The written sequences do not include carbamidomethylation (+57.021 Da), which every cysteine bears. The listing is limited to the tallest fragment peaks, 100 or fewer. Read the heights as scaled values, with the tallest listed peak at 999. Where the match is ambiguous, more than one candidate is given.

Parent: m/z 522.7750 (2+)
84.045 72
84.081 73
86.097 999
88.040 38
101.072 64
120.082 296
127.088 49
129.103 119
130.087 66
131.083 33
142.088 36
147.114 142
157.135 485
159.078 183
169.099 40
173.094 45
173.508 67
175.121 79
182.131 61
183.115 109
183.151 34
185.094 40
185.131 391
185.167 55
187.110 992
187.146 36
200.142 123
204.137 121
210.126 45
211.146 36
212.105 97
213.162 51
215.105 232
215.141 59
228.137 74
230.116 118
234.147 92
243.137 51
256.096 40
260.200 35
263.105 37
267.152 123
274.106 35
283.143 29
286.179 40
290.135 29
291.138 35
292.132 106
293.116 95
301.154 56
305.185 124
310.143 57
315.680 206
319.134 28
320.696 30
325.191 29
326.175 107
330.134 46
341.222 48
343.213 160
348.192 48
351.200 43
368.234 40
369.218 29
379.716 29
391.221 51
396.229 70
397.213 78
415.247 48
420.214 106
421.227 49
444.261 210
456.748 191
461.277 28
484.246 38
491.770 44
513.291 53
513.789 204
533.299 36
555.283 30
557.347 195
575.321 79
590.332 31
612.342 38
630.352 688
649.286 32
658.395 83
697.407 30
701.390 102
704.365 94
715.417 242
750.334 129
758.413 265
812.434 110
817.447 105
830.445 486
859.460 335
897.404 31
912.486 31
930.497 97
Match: DVDGTLTPAR (0.99)
Formula: C43H73N13O17
Matched intensity: 36%
Cleavages seen: 7 of 9
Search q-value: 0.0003
Protein match: Phosphomannomutase (SEC53, P07283)
Position in protein: 19-28
Species: Saccharomyces cerevisiae
Neutral mass: 1043.535 Da
Ions assigned: 86.10 immonium L/I | 88.04 a1 | 175.12 y1 | 187.11 a2 | 215.11 b2 | 256.10 internal-DGT-H2O | 274.11 internal-DGT | 320.70 y6-H2O++ | 330.13 b3 | 343.21 y3 | 444.26 y4 | 456.75 y9-NH3++ | 557.35 y5 | 658.40 y6 | 697.41 y7-H2O | 715.42 y7 | 812.43 y8-H2O | 830.45 y8 | 912.49 y9-NH3

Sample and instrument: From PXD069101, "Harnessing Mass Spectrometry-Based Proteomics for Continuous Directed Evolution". The sample was prepared from Saccharomyces cerevisiae. Conditions of this sample: method: nano C18 LC, Orbitrap Fusion DDA, label-free. Proteolysis was carried out with trypsin. The experiment used HCD for fragmentation.